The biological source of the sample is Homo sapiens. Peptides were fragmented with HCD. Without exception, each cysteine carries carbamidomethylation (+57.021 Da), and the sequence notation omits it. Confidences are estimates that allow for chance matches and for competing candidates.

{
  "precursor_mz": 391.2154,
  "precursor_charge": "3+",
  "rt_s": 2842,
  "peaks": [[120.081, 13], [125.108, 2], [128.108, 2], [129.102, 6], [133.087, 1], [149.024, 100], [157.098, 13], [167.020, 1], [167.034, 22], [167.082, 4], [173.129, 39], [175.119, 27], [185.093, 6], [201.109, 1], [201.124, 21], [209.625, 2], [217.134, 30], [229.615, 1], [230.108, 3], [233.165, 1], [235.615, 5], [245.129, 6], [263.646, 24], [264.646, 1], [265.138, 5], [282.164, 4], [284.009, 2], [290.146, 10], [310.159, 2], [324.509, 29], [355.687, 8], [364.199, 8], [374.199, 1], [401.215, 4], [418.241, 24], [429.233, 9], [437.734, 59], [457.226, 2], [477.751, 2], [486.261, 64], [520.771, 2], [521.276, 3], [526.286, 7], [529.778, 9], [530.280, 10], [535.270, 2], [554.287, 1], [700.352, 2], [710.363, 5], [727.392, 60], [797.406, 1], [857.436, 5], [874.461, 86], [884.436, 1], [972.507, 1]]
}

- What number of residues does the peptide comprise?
  A total of 9 residues.

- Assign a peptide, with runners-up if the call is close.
  LSRSYFKDR
Confidence: 90%

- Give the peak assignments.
  175.119 is y1; 290.146 is y2; 418.241 is y3; 209.625 is y3 2+; 486.261 is y7 2+; 324.509 is y7 3+; 529.778 is y8 2+; 201.124 is b2; 401.215 is y3-NH3; 201.109 is y3-NH3 2+; 710.363 is y5-H2O; 355.687 is y5-H2O 2+; 477.751 is y7-NH3 2+; 520.771 is y8-H2O 2+; 173.129 is a2; 120.081 is F immonium; 530.280 is y8 2+ iso1